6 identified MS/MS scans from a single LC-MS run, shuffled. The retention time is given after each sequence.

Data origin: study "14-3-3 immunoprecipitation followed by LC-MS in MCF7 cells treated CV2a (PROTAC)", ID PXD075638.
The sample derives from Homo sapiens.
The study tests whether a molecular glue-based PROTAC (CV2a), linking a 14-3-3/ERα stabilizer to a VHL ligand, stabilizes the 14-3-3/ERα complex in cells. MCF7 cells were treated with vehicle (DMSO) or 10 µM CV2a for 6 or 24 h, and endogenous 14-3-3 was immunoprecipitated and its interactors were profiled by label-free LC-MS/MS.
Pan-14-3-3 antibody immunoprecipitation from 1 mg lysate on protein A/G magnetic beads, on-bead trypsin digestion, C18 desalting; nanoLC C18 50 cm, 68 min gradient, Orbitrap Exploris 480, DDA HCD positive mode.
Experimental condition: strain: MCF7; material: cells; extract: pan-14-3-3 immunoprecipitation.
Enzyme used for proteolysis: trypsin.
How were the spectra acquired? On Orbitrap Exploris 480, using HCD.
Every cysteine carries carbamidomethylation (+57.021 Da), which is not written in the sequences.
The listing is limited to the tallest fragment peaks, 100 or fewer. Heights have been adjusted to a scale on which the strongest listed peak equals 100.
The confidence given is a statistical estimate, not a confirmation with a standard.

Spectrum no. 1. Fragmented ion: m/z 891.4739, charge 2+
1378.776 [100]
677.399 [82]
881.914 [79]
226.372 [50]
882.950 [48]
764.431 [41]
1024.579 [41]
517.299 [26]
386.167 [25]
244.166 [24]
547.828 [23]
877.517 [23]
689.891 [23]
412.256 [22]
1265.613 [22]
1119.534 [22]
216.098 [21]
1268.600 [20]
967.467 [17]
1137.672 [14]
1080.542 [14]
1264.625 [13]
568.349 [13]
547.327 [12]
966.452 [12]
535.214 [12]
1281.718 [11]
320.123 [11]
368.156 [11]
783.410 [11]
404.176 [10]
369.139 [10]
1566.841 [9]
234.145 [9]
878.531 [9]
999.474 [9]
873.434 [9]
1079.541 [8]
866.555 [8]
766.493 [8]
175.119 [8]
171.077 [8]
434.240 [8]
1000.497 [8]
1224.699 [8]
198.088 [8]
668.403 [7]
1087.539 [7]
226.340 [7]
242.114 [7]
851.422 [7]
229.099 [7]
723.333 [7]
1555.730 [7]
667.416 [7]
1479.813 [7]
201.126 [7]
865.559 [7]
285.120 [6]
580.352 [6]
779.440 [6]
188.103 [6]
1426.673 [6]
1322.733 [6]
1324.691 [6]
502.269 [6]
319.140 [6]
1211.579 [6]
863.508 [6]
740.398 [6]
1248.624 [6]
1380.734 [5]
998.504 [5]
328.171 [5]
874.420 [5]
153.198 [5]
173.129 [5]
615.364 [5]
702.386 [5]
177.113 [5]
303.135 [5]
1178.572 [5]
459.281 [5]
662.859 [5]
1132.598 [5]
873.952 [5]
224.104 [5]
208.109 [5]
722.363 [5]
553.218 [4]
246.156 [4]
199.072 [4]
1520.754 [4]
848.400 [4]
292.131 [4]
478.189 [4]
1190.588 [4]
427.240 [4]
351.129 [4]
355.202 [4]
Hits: {"QSSTPGSLFLSPPAPAPK": "near certain"}
Annotated peaks:
m/z 188.103: a2
m/z 198.088: b2-H2O
m/z 199.072: b2-NH3
m/z 216.098: b2
m/z 224.104: int. PGS-H2O
m/z 242.114: int. PGS
m/z 244.166: y2
m/z 285.120: b3-H2O
m/z 303.135: b3
m/z 386.167: b4-H2O
m/z 404.176: b4
m/z 412.256: y4
m/z 434.240: int. PPAPA
m/z 502.269: int. PGSLF
m/z 580.352: y6
m/z 677.399: y7
m/z 689.891: y14^2
m/z 764.431: y8
m/z 877.517: y9
m/z 1024.579: y10
m/z 1087.539: b11-H2O
m/z 1137.672: y11
m/z 1224.699: y12
m/z 1281.718: y13
m/z 1378.776: y14
m/z 1479.813: y15
m/z 1566.841: y16
Elution time: 55.8 minutes

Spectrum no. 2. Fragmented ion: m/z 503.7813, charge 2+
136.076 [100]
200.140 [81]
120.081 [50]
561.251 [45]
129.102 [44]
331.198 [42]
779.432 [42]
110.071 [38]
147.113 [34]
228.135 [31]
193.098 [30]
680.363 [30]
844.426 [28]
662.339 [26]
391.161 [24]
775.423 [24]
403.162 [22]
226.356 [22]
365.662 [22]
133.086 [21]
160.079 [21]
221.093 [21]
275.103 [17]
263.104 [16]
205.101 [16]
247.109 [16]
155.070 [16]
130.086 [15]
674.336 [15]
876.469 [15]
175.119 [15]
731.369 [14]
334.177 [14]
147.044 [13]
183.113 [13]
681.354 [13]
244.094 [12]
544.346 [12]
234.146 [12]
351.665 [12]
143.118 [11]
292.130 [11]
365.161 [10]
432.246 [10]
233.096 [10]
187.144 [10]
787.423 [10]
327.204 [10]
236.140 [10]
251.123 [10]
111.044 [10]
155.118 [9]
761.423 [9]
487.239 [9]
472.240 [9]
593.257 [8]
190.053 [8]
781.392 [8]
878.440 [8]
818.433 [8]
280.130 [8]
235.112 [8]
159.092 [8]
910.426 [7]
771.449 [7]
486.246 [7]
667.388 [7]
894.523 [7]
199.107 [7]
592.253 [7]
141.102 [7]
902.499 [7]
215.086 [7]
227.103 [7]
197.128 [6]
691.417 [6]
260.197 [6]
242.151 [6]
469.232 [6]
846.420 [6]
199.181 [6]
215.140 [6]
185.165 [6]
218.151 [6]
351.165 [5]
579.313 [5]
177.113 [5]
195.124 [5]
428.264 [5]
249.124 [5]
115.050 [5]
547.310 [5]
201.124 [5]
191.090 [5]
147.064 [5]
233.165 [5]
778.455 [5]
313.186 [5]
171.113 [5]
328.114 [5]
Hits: {"NLVTFTPSK": "near certain"}
Annotated peaks:
m/z 120.081: imm(F)
m/z 129.102: y1-H2O
m/z 130.086: y1-NH3
m/z 147.113: y1
m/z 200.140: a2
m/z 228.135: b2
m/z 234.146: y2
m/z 313.186: y3-H2O
m/z 327.204: b3
m/z 331.198: y3
m/z 432.246: y4
m/z 579.313: y5
m/z 680.363: y6
m/z 761.423: y7-H2O
m/z 779.432: y7
Elution time: 37.4 minutes

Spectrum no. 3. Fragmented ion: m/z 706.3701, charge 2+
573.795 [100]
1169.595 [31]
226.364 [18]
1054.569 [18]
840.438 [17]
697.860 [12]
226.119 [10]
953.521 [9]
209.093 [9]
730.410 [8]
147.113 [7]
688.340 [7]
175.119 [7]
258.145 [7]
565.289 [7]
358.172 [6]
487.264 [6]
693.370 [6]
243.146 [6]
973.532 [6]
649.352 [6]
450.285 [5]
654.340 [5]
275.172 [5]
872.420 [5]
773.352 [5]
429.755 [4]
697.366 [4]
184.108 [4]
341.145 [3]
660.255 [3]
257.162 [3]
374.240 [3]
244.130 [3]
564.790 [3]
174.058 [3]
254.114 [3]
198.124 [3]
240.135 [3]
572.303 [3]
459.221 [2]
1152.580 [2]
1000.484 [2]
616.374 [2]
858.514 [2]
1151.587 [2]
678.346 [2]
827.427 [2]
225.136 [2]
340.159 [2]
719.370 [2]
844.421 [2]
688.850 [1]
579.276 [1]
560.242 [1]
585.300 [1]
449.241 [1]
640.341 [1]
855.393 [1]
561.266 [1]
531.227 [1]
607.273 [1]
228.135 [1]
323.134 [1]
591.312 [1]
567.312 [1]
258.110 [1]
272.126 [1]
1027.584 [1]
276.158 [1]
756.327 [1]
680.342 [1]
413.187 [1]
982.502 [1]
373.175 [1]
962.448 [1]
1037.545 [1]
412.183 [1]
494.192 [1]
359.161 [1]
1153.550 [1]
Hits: {"NKDTLFQDFKR": "near certain"}
Annotated peaks:
m/z 175.119: y1
m/z 225.136: b2-H2O
m/z 226.119: b2-NH3
m/z 243.146: b2
m/z 340.159: b3-H2O
m/z 341.145: b3-NH3
m/z 358.172: b3
m/z 450.285: y3
m/z 459.221: b4
m/z 572.303: b5
m/z 585.300: y9^2
m/z 640.341: y10-H2O^2
m/z 649.352: y10^2
m/z 693.370: y5
m/z 697.366: prec-H2O^2
m/z 697.860: prec-NH3^2
m/z 719.370: b6
m/z 840.438: y6
m/z 953.521: y7
m/z 962.448: b8
m/z 1037.545: y8-NH3
m/z 1054.569: y8
m/z 1151.587: y9-H2O
m/z 1152.580: y9-NH3
m/z 1169.595: y9
Elution time: 28.1 minutes

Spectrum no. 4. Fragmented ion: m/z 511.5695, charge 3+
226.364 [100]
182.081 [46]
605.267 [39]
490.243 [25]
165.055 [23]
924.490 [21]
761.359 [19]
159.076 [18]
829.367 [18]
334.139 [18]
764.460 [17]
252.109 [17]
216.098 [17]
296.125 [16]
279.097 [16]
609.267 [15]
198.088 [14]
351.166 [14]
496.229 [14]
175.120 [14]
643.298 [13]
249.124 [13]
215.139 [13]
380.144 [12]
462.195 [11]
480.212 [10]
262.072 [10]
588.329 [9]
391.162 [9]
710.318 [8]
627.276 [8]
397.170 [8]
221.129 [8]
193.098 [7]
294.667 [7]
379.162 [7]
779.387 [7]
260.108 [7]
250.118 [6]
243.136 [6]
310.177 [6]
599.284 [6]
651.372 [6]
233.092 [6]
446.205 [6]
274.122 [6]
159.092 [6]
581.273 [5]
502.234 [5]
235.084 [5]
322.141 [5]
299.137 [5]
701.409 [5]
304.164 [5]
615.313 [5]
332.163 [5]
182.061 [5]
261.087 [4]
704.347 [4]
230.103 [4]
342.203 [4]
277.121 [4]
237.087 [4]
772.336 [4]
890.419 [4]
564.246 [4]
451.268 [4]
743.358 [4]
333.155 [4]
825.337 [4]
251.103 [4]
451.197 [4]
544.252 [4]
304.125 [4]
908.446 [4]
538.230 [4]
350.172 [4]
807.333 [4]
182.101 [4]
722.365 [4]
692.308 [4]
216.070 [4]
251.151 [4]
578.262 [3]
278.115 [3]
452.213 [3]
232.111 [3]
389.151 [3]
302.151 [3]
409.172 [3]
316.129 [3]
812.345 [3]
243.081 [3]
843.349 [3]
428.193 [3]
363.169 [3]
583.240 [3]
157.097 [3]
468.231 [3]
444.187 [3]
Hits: {"NHPFFEGVDWER": "near certain"}
Annotated peaks:
m/z 159.092: imm(W)
m/z 175.120: y1
m/z 235.084: b2-NH3
m/z 252.109: b2
m/z 304.164: y2
m/z 316.129: int. FEG-H2O
m/z 334.139: int. FEG
m/z 490.243: y3
m/z 496.229: b4
m/z 578.262: int. PFFEG
m/z 605.267: y4
m/z 643.298: b5
m/z 704.347: y5
m/z 743.358: y6-H2O
m/z 761.359: y6
m/z 772.336: b6
m/z 812.345: b7-NH3
m/z 829.367: b7
Elution time: 51.2 minutes

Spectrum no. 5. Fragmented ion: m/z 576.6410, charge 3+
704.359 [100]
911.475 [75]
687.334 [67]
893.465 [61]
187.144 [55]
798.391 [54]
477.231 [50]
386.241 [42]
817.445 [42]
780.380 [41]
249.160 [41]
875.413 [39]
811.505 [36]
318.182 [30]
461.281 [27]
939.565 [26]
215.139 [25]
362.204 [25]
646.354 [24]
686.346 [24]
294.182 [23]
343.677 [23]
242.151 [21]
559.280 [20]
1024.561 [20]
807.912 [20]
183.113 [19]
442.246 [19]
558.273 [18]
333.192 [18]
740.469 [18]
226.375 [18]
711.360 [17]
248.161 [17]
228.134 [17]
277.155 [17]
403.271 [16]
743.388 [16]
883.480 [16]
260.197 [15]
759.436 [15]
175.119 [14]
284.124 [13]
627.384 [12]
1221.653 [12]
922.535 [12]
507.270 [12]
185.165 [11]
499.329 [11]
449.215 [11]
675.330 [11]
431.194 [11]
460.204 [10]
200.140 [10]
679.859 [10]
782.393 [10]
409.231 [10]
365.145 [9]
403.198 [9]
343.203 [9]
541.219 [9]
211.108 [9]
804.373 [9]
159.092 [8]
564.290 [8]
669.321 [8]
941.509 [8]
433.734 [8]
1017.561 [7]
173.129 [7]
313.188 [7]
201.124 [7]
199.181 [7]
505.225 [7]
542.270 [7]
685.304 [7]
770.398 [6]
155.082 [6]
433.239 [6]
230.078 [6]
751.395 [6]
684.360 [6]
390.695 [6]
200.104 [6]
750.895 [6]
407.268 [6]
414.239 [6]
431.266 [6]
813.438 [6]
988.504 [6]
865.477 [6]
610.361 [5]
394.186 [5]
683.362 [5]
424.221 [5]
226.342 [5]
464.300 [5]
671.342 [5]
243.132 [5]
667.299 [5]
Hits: {"INAAHGFSLIQVDNTK": "near certain"}
Annotated peaks:
m/z 173.129: int. SL-CO
m/z 183.113: int. SL-H2O
m/z 200.140: a2
m/z 201.124: int. SL
m/z 211.108: b2-NH3
m/z 228.134: b2
m/z 230.078: int. DN
m/z 242.151: int. IQ
m/z 248.161: y2
m/z 343.677: y6-H2O^2
m/z 362.204: y3
m/z 390.695: b8-H2O^2
m/z 394.186: int. NAAH
m/z 460.204: y4-NH3
m/z 461.281: int. FSLI
m/z 477.231: y4
m/z 507.270: b5
m/z 559.280: y5-NH3
m/z 564.290: b6
m/z 671.342: y12-NH3^2
m/z 679.859: y12^2
m/z 683.362: a7
m/z 686.346: y6-H2O
m/z 687.334: y6-NH3
m/z 704.359: y6
m/z 711.360: b7
m/z 750.895: y14^2
m/z 751.395: y14^2 13C
m/z 770.398: a8
m/z 780.380: b8-H2O
m/z 798.391: b8
m/z 807.912: y15^2
m/z 817.445: y7
m/z 883.480: a9
m/z 893.465: b9-H2O
m/z 911.475: b9
m/z 1017.561: y9
m/z 1024.561: b10
m/z 1221.653: y11
Elution time: 44.4 minutes

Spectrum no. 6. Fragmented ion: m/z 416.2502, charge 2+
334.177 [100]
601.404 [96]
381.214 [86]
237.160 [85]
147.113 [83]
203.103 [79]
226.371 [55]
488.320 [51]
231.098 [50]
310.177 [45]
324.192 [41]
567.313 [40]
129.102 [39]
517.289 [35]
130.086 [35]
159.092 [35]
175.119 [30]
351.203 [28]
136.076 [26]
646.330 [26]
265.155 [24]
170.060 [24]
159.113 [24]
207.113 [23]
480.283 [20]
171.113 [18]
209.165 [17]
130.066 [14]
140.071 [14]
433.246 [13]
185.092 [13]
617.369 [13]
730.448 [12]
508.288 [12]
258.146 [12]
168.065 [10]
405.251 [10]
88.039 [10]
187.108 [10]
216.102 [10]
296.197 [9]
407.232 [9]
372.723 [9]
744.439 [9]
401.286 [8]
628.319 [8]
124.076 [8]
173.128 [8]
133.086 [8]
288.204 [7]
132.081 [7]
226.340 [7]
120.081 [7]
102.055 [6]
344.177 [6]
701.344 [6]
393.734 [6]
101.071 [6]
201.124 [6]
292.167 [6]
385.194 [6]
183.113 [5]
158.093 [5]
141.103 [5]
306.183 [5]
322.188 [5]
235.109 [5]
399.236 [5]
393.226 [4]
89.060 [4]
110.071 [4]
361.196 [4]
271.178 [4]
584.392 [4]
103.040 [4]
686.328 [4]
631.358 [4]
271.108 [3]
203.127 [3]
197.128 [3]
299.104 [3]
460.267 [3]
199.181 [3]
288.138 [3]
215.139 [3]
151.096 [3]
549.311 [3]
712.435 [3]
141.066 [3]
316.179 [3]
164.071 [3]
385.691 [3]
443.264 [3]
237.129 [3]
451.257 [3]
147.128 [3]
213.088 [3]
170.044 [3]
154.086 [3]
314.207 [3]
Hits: {"TELSLLR": "near certain"}
Annotated peaks:
m/z 102.055: imm(E)
m/z 158.093: y1-NH3
m/z 175.119: y1
m/z 203.103: a2
m/z 213.088: b2-H2O
m/z 231.098: b2
m/z 271.178: y2-NH3
m/z 288.204: y2
m/z 296.197: int. LSL-H2O
m/z 314.207: int. LSL
m/z 401.286: y3
m/z 488.320: y4
m/z 601.404: y5
m/z 712.435: y6-H2O
m/z 730.448: y6
Elution time: 41.1 minutes